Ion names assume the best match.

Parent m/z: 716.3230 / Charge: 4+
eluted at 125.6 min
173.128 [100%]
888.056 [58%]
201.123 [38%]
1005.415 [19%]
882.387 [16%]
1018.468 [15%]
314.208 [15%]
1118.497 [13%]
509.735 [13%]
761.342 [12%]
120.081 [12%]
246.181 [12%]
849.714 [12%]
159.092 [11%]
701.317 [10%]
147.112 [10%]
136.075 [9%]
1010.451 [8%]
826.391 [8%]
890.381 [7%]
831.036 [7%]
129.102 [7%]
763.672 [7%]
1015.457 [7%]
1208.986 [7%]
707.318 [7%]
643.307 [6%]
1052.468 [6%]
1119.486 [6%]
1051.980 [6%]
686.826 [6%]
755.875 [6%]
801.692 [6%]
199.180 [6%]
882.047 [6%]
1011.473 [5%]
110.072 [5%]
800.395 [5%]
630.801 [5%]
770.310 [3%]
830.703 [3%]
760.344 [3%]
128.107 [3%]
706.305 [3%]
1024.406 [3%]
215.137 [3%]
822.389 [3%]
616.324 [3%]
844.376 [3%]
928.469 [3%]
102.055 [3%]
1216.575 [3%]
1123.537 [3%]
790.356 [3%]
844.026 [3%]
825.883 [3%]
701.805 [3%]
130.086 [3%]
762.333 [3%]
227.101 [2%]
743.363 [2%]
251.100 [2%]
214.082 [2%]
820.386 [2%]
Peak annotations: y1+ +K = 147.112, y2+ +V = 246.181, y6+ = 616.324, y9+ +C(+57.02)FS = 1010.451, y10+ +L = 1123.537, y11++ +H = 630.801, y18++ = 1051.980, y19+++ +W = 763.672, y20+++ +N = 801.692, y21+++ +S = 830.703, y22+++ +G = 849.714, y23+++ +D = 888.056, b2+ +SL = 201.123, y1-H2O+ = 129.102, y1-NH3+ = 130.086, y14-NH3++ = 822.389, a2+ = 173.128, imm(E) = 102.055, imm(H) = 110.072, imm(F) = 120.081, imm(W) = 159.092, y21+++ isotope = 831.036
Peptide call: SLDGSNWGQEQREDHLC(+57.02)FSPGSEVK - almost certain, 99%
Monoisotopic mass: 2861.2675 Da | Matched intensity: 55% | Order not shown by the fragments: S1-L2, G8-D14, C17-S19, P20-E23

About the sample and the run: Organism: Homo sapiens. Sample details: material: colorectal tissue, microdissected cells (FFPE); clinical group: normal mucosa. Fragmentation = HCD.